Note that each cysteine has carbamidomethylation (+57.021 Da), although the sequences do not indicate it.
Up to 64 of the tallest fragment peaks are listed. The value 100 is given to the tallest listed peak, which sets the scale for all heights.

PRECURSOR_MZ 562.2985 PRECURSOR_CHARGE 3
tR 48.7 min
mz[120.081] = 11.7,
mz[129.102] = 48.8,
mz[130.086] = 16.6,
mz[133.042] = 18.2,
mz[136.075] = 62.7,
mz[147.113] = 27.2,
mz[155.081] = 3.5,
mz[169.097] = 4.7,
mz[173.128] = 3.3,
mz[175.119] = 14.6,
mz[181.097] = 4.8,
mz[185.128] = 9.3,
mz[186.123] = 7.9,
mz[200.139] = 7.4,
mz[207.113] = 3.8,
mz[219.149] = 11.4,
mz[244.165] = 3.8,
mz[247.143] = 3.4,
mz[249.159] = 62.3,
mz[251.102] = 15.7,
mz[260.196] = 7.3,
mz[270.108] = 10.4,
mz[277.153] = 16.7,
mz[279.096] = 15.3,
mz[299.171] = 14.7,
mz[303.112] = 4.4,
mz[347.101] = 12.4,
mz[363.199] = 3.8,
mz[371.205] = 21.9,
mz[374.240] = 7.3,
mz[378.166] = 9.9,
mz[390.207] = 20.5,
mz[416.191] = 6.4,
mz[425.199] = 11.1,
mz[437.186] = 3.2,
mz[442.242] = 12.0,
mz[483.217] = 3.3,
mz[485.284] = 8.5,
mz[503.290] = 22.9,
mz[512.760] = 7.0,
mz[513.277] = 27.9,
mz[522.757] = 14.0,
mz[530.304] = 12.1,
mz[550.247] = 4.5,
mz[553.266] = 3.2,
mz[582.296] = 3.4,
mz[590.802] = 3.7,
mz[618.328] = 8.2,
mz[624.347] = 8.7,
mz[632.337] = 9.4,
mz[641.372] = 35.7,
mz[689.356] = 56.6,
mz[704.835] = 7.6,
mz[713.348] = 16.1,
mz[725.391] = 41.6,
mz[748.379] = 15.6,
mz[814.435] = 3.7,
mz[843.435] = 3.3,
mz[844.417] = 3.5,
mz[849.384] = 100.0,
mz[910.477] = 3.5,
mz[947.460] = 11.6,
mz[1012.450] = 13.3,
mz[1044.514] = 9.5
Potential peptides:
#1 RVDAAKPGDNVGMNIK - 0.99
Modified residues: none
Chemical formula: C70H121N23O23S
Cleavages seen: 11 of 15
Measured neutral mass: 1683.874 Da
Order not shown by the fragments: R1-D3, G8-D9, V11-G12
Annotation: 129.102 y1-H2O; 641.372 b6; 513.277 b5; 147.113 y1; 371.205 b3; 130.086 y1-NH3; 713.348 b14++; 522.757 y10++; 442.242 b4; 120.081 b2-NH3++; 947.460 y9; 270.108 PGD internal; 1044.514 y10; 624.347 b6-NH3; 485.284 a5; 704.835 b14-NH3++; 260.196 y2; 374.240 y3; 512.760 b10++; 303.112 GMN internal; 590.802 b12++; 910.477 b9; 582.296 b12-NH3++; 483.217 PGDNV internal

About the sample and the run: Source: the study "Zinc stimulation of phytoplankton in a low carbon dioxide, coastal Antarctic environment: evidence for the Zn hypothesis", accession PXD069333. Experimental condition: organism: marine phytoplankton community (marine metagenome); material: seawater particulate biomass on GFF filter; setting: coastal Antarctic surface ocean, shipboard incubation; treatment: iron + zinc. Digest: trypsin. Acquisition instrument: Orbitrap Fusion.